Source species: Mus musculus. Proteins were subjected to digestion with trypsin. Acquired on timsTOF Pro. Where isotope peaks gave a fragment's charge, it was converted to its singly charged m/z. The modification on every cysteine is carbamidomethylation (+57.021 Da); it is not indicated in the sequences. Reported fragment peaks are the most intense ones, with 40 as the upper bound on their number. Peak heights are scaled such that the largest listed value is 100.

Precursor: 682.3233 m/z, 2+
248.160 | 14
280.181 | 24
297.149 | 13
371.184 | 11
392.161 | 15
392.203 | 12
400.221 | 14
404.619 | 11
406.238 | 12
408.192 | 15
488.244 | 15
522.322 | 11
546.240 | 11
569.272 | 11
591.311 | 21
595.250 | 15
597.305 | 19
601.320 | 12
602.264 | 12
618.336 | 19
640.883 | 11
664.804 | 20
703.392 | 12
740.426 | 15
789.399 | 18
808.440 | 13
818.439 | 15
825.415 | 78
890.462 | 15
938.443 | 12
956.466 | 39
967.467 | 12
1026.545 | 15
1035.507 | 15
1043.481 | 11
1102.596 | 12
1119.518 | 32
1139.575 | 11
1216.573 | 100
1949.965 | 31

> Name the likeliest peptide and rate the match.
- FPYMVEWYTK, probability 0.99

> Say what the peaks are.
248.160	y2
392.161	internal PYM
408.192	b3
546.240	internal MVEW
597.305	y4
825.415	y6
938.443	y7-H2O
1119.518	y8
1216.573	y9

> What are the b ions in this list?
b3.